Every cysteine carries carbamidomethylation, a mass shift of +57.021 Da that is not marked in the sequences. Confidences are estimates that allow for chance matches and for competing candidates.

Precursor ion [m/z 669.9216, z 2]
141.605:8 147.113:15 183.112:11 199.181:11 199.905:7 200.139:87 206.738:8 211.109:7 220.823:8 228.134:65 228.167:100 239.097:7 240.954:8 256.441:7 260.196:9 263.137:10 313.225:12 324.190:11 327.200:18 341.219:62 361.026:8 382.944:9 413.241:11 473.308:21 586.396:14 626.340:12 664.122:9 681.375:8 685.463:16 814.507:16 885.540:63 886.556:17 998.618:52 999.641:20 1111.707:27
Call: NLLLAEVINVIK
Reliability: confident
Elemental formula: C62H111N15O17 | Calculated mass: 1337.8282 Da | Backbone bonds with an ion: 9 of 11
Peak annotations: y1 = 147.113, a2 = 200.139, b2-NH3 = 211.109, b2 = 228.134, y2 = 260.196, a3 = 313.225, b3-NH3 = 324.190, int VIN = 327.200, b3 = 341.219, int LAEV = 413.241, y4 = 473.308, y5 = 586.396, y6 = 685.463, y7 = 814.507, y8 = 885.540, y9 = 998.618, y10 = 1111.707

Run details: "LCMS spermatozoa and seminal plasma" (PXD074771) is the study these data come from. organism=Equus caballus. Recorded for this sample: material: spermatozoa (semen pellet). The peptides come from proteins digested with trypsin. Instrument: Q Exactive HF (fragmentation by HCD).